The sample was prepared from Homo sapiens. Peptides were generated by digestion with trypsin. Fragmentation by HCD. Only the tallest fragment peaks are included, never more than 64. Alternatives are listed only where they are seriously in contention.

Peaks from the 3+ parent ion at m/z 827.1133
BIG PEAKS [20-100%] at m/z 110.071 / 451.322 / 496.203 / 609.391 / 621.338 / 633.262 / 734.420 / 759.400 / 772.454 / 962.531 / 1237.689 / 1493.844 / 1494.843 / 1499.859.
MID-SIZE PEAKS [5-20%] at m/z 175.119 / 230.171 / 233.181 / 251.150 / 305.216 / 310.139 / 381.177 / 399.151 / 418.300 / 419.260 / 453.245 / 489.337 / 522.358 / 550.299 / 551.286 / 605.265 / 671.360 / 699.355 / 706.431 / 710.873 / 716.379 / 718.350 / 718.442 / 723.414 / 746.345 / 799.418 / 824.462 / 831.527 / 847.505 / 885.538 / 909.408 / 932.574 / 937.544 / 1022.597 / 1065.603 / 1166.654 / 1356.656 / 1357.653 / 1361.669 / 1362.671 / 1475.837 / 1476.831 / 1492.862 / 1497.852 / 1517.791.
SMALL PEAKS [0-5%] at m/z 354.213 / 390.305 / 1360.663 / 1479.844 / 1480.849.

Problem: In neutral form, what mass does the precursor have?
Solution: 2478.318 Da. Working: subtract the proton mass 1.00728 from the m/z, then multiply by 3.

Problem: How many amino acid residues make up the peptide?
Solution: 17 residues long.

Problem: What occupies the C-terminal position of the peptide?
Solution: Lysine (K).

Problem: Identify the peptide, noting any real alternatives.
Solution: [+304.2071]-NMAILDPPDADHLYSAK[+304.2071], very high, 99%

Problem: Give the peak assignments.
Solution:
- y1, 451.322
- y2, 522.358
- y3, 609.391
- y4, 772.454
- y5, 885.538
- y6, 1022.597
- y10++, 710.873
- y11, 1517.791
- y11++, 759.400
- b1, 419.260
- b2, 550.299
- b3, 621.338
- b4, 734.420
- b5, 847.505
- b6, 962.531
- int HL, 251.150
- int DPP, 310.139
- int PPDA, 381.177
- int PDAD, 399.151
- int PPDAD, 496.203
- int PPDADH, 633.262
- Imm-H, 110.071
- tag ion, 305.216

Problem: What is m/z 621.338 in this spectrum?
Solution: At m/z 621.338: b3, corresponding to the first 3 residues (NMA), charge 1+.

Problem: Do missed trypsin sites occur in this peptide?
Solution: Missed cleavages: none.